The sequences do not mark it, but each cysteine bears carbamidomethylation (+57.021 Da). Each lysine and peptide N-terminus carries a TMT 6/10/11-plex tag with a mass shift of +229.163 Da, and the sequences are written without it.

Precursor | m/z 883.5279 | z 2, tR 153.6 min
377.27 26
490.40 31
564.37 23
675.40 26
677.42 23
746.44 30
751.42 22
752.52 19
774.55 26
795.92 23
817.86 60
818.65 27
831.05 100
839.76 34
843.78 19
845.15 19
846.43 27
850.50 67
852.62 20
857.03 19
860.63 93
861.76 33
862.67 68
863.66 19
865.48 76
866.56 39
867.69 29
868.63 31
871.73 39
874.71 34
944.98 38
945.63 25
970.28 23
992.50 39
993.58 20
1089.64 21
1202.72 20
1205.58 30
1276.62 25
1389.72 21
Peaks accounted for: 992.50 y7, 874.71 precursor-H2O++, 490.40 b2, 746.44 a5, 1205.58 y9, 377.27 b1, 675.40 b4, 774.55 b5, 1276.62 y10, 564.37 y3, 677.42 y4, 1089.64 b8, 1389.72 y11, 993.58 y7 13C, 1202.72 b9
Call: FLANVST[Formyl]VLTSK
Confidence: likely
Could also be: FLANVS[Formyl]TVLTSK (unlikely)
Positional isomers that this scan does not fully resolve.
Protein: Hemoglobin subunit alpha (HBA, P01966); Location: 129-140; Measured neutral mass: 1765.041 Da

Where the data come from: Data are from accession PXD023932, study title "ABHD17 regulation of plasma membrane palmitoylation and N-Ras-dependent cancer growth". Biological source: Homo sapiens. Peptides were generated by digestion with trypsin. Acquired with CID fragmentation. Expect fragment mass errors of up to 0.5 m/z.